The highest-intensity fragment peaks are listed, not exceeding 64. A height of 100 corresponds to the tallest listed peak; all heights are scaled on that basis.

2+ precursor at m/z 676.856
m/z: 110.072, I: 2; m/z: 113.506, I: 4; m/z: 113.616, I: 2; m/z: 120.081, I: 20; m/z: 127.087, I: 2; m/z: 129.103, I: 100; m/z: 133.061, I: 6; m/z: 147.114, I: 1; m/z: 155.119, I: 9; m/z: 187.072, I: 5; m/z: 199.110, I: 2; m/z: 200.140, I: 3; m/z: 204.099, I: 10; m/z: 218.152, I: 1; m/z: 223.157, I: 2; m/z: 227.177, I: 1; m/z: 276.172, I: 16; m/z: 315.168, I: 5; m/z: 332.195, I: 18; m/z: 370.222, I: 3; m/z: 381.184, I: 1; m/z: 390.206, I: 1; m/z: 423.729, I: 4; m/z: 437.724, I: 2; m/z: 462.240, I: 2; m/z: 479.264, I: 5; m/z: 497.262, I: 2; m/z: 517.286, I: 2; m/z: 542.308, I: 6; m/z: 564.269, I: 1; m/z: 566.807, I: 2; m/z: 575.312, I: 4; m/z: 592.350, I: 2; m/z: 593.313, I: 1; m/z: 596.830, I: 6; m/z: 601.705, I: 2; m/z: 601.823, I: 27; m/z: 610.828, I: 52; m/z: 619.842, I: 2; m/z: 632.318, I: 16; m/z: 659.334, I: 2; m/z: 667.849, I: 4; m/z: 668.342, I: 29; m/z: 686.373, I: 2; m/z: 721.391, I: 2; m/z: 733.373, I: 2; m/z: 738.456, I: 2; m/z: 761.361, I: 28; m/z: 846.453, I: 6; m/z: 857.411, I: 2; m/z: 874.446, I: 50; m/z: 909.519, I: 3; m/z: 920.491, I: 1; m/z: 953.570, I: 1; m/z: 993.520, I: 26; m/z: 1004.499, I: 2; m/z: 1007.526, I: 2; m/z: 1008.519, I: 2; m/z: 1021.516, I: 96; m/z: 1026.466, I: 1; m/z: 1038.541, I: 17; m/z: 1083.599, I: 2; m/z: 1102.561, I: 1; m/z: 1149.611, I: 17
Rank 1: VNRFDELFKAN
Confidence: 0.99
Other contenders: none in contention
Formula: C61H93N17O18 | Calculated monoisotopic mass: 1351.6884 Da | Share of listed intensity explained: 70% | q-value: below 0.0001 | Organism: Acididesulfobacillus acetoxydans
Matched peaks: imm(F) at 120.081; y1 at 133.061; y2-NH3 at 187.072; int KA at 200.140; y2 at 204.099; int FK at 276.172; y3-NH3 at 315.168; y3 at 332.195; b3 at 370.222; b6++ at 381.184; int ELF at 390.206; b7++ at 437.724; y4-NH3 at 462.240; y4 at 479.264; b4 at 517.286; b9++ at 575.312; y5 at 592.350; b10-H2O++ at 601.823; b10++ at 610.828; b5 at 632.318; parent-H2O++ at 667.849; parent-NH3++ at 668.342; y6 at 721.391; b6 at 761.361; a7 at 846.453; b7 at 874.446; a8 at 993.520; b8 at 1021.516; b9 at 1149.611

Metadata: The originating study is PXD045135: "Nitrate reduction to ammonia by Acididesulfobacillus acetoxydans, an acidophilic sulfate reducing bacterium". Origin (species): Acididesulfobacillus acetoxydans. Sample details: strain: DSM 29876; material: cells; medium: anoxic basal medium with glycerol and yeast extract; time: mid-exponential phase; treatment: nitrate as electron acceptor (20 mM nitrate). Digestion enzyme: trypsin. Fragment spectra were generated by HCD and measured on Orbitrap Exploris 480.